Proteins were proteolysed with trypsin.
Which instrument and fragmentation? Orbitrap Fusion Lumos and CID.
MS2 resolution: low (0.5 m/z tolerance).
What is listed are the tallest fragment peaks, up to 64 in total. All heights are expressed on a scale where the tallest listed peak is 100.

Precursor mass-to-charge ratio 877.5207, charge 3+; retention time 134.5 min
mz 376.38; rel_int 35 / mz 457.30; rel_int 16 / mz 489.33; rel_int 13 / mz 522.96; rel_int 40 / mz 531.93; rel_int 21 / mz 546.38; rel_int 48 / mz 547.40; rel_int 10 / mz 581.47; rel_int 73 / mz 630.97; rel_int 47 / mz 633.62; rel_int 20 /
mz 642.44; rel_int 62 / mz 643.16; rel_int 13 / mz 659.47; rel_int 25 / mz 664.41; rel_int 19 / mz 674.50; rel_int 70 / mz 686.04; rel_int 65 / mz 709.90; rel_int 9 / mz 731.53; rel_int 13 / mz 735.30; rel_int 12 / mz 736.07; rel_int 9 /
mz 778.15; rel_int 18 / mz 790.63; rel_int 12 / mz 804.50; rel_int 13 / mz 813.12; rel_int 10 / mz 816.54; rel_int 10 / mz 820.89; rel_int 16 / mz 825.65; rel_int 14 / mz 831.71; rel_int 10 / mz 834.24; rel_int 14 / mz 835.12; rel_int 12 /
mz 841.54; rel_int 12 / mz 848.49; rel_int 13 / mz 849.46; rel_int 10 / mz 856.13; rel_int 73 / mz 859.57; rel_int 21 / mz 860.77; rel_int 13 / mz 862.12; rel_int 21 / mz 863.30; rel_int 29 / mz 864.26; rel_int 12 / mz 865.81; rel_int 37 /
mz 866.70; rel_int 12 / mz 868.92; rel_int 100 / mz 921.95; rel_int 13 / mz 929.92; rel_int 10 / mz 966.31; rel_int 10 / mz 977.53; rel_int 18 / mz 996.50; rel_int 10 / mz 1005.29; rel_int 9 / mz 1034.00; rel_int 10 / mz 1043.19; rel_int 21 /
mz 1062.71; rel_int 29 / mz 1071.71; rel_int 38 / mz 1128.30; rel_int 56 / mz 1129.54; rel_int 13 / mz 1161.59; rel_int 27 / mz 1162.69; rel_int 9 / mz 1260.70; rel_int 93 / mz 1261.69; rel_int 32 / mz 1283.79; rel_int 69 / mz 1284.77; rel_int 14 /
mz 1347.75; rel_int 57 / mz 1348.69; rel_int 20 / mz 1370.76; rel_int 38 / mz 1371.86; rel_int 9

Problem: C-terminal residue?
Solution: Lysine, written K.

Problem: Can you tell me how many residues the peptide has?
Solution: Number of residues: 21.

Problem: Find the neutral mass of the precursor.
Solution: The m/z less the proton mass (1.00728), all multiplied by 3, is 2629.540 Da.

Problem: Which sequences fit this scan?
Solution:
#1 [TMT6plex]-YTVAPTSLVVSPGQQTLLGLK[TMT6plex] | 99%

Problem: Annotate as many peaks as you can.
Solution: y1 = 376.38, y2 = 489.33, y3 = 546.38, y3+i = 547.40, b9(2+) = 581.47, b10(2+) = 630.97, y10(2+) = 642.44, y4 = 659.47, b4 = 664.41, b11(2+) = 674.50, y11(2+) = 686.04, y12(2+) = 735.30, y14(2+) = 841.54, b16(2+) = 929.92, b17-H2O(2+) = 977.53, b18(2+) = 1043.19, b19-H2O(2+) or b8 = 1062.71, b19(2+) = 1071.71, b20(2+) = 1128.30, b9 = 1161.59, b9+i = 1162.69, b10 = 1260.70, b10+i = 1261.69, y10 = 1283.79, y10+i = 1284.77, b11 = 1347.75, b11+i = 1348.69, y11 = 1370.76, y11+i = 1371.86

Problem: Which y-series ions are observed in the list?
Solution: y1, y2, y3, y4, y10, y11, y12 and y14.

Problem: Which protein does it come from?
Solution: Transmembrane protein 209 (TMEM209, Q96SK2), residues 88 to 108.